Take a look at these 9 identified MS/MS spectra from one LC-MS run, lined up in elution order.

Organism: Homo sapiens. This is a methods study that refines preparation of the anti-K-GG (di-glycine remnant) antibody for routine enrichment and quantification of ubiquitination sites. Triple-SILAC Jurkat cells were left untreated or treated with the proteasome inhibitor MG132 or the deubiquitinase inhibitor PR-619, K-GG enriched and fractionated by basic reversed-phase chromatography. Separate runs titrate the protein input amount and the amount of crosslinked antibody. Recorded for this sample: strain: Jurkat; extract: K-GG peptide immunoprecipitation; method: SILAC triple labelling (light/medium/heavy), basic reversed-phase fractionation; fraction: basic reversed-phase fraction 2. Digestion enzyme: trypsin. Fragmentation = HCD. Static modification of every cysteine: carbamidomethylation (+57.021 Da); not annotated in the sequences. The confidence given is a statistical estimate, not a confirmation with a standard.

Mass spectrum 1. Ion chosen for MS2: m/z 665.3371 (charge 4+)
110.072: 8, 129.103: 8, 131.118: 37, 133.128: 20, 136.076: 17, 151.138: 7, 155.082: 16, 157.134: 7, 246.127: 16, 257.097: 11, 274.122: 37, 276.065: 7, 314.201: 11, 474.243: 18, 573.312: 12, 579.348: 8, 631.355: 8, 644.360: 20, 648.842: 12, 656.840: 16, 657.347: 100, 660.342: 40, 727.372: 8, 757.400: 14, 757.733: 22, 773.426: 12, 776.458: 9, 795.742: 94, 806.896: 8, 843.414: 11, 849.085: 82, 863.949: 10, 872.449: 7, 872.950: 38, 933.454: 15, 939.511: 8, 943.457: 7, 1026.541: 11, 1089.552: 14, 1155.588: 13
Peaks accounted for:
474.243 y4
573.312 y5 +V
660.342 y6 +S
773.426 y7 +I
933.454 y8 +C
1089.552 y10 +GV
757.400 y20^3+
795.742 y21^3+ +D
849.085 y22^3+ +C
274.122 b2 +LC
943.457 b16^2+
246.127 a2
155.082 internal-PG
276.065 internal-CD
110.072 imm. H
136.076 imm. Y
757.733 y20^3+ iso1
Match: LCDSYEIRPGKHLGVCISVANNR 90%
Chemical formula: C112H184N36O35S2
Calculated monoisotopic mass: 2657.3166 Da

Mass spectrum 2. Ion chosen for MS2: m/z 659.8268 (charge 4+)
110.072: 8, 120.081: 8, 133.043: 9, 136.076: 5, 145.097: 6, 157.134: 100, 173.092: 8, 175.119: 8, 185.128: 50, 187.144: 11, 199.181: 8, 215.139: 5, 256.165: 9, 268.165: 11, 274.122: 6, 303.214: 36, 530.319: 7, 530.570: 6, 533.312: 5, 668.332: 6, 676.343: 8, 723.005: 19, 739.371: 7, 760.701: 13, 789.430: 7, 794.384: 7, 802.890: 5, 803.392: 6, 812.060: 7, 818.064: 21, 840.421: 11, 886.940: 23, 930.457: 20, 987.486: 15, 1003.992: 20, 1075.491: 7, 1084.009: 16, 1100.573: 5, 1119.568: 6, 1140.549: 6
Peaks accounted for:
175.119 y1 +R
303.214 y2 +K
668.332 y5 +SYD
739.371 y6 +A
840.421 y7 +T
987.486 y8 +F
1100.573 y9 +L
802.890 y13^2+
886.940 y15^2+ +PA
930.457 y16^2+ +S
1003.992 y17^2+ +F
1084.009 y18^2+ +C
723.005 y18^3+
1140.549 y19^2+ +L
760.701 y19^3+
794.384 y20^3+ +T
818.064 y21^3+ +A
185.128 b2 +AI
256.165 b3 +A
1075.491 y18-NH3^2+
157.134 a2
145.097 internal-AT-CO
173.092 internal-AT
187.144 internal-TL-CO
215.139 internal-TL
274.122 internal-LC
110.072 imm. H
120.081 imm. F
133.043 imm. C(cam)
136.076 imm. Y
803.392 y13^2+ iso1
Match: AIATLCFSPAHETHLFTASYDKR 99%
Chemical formula: C118H178N32O35S
Calculated monoisotopic mass: 2635.2853 Da

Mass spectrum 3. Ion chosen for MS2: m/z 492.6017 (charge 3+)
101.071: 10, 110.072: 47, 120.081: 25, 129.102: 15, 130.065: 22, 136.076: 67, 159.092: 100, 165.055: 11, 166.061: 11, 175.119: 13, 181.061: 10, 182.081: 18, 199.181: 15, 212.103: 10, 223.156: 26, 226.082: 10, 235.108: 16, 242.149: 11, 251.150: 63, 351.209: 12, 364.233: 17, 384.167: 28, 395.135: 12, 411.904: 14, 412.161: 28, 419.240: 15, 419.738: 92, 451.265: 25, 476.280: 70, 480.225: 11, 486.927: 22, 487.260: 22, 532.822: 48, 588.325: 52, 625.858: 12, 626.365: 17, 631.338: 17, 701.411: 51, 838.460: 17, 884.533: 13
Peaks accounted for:
175.119 y1 +R
451.265 y3 +YI
588.325 y4 +H
701.411 y5 +L
351.209 y5^2+
838.460 y6 +H
419.738 y6^2+
476.280 y7^2+ +I
532.822 y8^2+ +L
625.858 y9^2+ +W
226.082 b2 +[-17.0265]-QN
412.161 b3 +W
395.135 b3-NH3
384.167 a3
486.927 precursor-NH3^3+
223.156 internal-IH-CO
251.150 internal-IH
364.233 internal-LIH
101.071 imm. Q
110.072 imm. H
136.076 imm. Y
159.092 imm. W
487.260 precursor-NH3^3+ iso1
626.365 y9^2+ iso1
Match: [-17.0265]-QNWLIHLHYIR 99%
Chemical formula: C71H102N20O15
Calculated monoisotopic mass: 1474.7834 Da

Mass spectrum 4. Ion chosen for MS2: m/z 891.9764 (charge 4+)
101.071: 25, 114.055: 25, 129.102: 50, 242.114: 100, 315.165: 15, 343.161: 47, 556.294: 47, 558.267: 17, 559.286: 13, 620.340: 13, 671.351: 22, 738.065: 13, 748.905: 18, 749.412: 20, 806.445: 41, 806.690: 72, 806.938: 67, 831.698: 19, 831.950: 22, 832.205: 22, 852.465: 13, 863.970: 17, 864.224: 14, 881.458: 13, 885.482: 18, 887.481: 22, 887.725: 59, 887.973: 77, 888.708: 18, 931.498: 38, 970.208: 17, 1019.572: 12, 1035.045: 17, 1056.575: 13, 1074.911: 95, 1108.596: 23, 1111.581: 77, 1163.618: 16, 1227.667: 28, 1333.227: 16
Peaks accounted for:
558.267 y4
671.351 y5 +L
885.482 y7 +TI
1111.581 y9 +PE
556.294 y9^2+
620.340 y10^2+ +K
748.905 y13^2+ +GSI
931.498 y16^2+ +HLD
1074.911 y28^3+
1108.596 y29^3+ +T
831.698 y29^4+
114.055 b1 +[+42.0106]-A
242.114 b2 +Q
343.161 b3 +T
852.465 b15^2+
1035.045 b18^2+ +HLD
1163.618 b21^2+ +GSI
1227.667 b22^2+ +K
315.165 a3
887.481 precursor-H2O^4+
887.725 precursor-NH3^4+
559.286 internal-PAFDK
101.071 imm. Q
749.412 y13^2+ iso1
831.950 y29^4+ iso1
832.205 y29^4+ iso2
887.973 precursor-NH3^4+ iso1
Match: [+42.0106]-AQTPAFDKPKVELHVHLDGSIKPETILYYGR 90%
Chemical formula: C164H254N42O47
Calculated monoisotopic mass: 3563.8777 Da

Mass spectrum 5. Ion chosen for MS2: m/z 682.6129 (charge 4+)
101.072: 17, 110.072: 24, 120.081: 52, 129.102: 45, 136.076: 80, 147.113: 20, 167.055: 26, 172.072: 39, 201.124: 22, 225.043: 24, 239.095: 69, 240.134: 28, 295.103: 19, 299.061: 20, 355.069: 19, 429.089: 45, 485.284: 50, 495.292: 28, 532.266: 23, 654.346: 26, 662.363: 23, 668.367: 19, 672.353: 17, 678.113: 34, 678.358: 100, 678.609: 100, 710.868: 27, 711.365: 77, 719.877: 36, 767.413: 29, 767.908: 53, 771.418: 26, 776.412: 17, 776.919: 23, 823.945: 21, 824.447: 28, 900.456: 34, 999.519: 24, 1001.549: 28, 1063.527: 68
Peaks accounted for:
147.113 y1 +K
672.353 y5
771.418 y6 +V
900.456 y7 +E
1063.527 y8 +Y
532.266 y8^2+
719.877 b12^2+
776.412 b13^2+ +L
129.102 y1-H2O
240.134 b2-NH3
120.081 b2-H2O^2+
654.346 b11-NH3^2+
710.868 b12-H2O^2+
711.365 b12-NH3^2+
767.413 b13-H2O^2+
767.908 b13-NH3^2+
824.447 b14-NH3^2+
101.072 a1
678.113 precursor-H2O^4+
678.358 precursor-NH3^4+
110.072 imm. H
136.076 imm. Y
678.609 precursor-NH3^4+ iso1
776.919 b13^2+ iso1
Match: QKVDAYHLQLQNLLYEVM[+15.9949]HLQK 90%
Chemical formula: C123H195N33O35S
Calculated monoisotopic mass: 2726.4214 Da

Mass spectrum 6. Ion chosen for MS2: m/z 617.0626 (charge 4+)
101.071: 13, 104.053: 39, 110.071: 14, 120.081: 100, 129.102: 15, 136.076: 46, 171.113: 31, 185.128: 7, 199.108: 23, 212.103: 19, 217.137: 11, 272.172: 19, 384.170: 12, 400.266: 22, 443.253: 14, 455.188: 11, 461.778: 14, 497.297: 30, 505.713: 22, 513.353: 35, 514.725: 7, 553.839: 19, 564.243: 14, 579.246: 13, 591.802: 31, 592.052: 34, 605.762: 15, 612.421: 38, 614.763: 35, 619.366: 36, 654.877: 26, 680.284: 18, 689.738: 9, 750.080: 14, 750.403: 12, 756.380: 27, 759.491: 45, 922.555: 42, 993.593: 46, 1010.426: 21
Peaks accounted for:
272.172 y2 +PR
400.266 y3 +K
513.353 y4 +L
612.421 y5 +V
759.491 y6 +F
922.555 y7 +Y
461.778 y7^2+
993.593 y8 +A
497.297 y8^2+
553.839 y9^2+ +I
619.366 y10^2+ +M
654.877 y11^2+ +A
756.380 y21^3+
591.802 y22^4+ +P
199.108 b2 +TP
384.170 b8^2+
1010.426 b11 +AGD
505.713 b11^2+
579.246 b12^2+ +F
614.763 b13^2+ +A
680.284 b14^2+ +M
605.762 b13-H2O^2+
171.113 a2
185.128 internal-IA
104.053 imm. M
110.071 imm. H
120.081 imm. F
136.076 imm. Y
592.052 y22^4+ iso1
Match: TPTGTHGDAGDFAMIAYFVLKPR 99%
Chemical formula: C112H169N29O32S
Calculated monoisotopic mass: 2464.2209 Da

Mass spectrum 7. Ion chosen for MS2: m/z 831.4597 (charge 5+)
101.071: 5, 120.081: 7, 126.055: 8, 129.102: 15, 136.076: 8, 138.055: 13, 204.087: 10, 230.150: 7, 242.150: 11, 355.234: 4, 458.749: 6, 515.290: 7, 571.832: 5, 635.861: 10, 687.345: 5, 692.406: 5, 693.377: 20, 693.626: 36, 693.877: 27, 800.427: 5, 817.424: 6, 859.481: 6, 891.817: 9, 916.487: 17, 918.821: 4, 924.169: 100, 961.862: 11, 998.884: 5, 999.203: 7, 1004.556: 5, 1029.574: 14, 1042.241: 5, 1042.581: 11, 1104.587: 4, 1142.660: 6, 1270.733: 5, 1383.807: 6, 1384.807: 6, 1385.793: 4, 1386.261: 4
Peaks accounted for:
859.481 y14^2+
891.817 y23^3+
924.169 y24^3+ +P
961.862 y25^3+ +L
1004.556 y26^3+ +Q
1042.241 y27^3+ +L
230.150 b2 +TK
817.424 b7
916.487 b8 +V
458.749 b8^2+
1029.574 b9 +I
515.290 b9^2+
1142.660 b10 +L
571.832 b10^2+
635.861 b11^2+ +Q
1383.807 b12 +L
692.406 b12^2+
242.150 internal-LQ
355.234 internal-ILQ
687.345 internal-PQSFQV
101.071 imm. Q
120.081 imm. F
1042.581 y27^3+ iso1
1384.807 b12 iso1
Match: TKPQSFQVILQLPPQQLGAVFDKCPELREPLLAHVR 90%
Chemical formula: C189H306N52O51S
Calculated monoisotopic mass: 4152.2670 Da

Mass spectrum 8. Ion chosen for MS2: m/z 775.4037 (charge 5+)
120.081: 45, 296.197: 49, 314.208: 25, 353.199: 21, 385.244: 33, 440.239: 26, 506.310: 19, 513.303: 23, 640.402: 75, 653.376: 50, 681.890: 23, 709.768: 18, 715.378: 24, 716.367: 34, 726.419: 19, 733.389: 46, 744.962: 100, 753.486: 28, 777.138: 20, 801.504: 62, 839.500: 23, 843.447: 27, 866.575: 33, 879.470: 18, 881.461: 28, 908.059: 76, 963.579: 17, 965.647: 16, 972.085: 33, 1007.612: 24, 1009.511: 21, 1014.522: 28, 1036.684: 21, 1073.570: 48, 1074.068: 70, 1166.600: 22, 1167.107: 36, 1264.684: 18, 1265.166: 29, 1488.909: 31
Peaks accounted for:
506.310 y4
653.376 y5 +F
879.470 y7 +PE
440.239 y7^2+
1073.570 y18^2+
1166.600 y19^2+ +W
1264.684 y21^2+ +PV
843.447 y21^3+
881.461 y22^3+ +N
1014.522 y26^3+
733.389 b6
120.081 b2-H2O^2+
715.378 b6-H2O
716.367 b6-NH3
1074.068 y18^2+ iso1
1167.107 y19^2+ iso1
Match: QKTEFVVDNGLNPVWPAKPFHFQISNPEFAFLR 90%
Chemical formula: C184H266N46O47
Calculated monoisotopic mass: 3871.9838 Da

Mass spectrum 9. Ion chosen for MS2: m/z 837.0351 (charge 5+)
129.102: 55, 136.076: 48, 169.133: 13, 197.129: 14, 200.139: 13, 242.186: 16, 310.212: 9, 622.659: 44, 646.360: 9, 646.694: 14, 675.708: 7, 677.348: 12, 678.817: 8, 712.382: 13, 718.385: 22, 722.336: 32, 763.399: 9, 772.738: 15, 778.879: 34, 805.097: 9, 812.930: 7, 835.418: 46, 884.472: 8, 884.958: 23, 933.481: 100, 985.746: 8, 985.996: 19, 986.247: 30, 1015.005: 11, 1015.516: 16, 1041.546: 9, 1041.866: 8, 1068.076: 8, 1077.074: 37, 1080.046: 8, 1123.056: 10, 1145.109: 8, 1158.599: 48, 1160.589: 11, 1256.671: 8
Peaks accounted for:
678.817 y11^2+
722.336 y12^2+ +S
778.879 y13^2+ +L
835.418 y14^2+ +I
884.958 y15^2+ +V
933.481 y16^2+ +P
622.659 y16^3+
1015.005 y17^2+ +Y
1123.056 y19^2+ +SE
242.186 b2 +IK
646.360 b17^3+
1077.074 b19^2+ +SE
718.385 b19^3+
1158.599 b20^2+ +Y
772.738 b20^3+
805.097 b21^3+ +P
1256.671 b22^2+ +V
1160.589 b30^3+
1068.076 b19-H2O^2+
169.133 internal-PV-CO
197.129 internal-PV
310.212 internal-PVI
136.076 imm. Y
646.694 b17^3+ iso1
1015.516 y17^2+ iso1
Match: IKFSDVLHTIKEHAFVASEYPVILSIEDHCSIAQQR 90%
Chemical formula: C188H294N50O56S
Calculated monoisotopic mass: 4180.1415 Da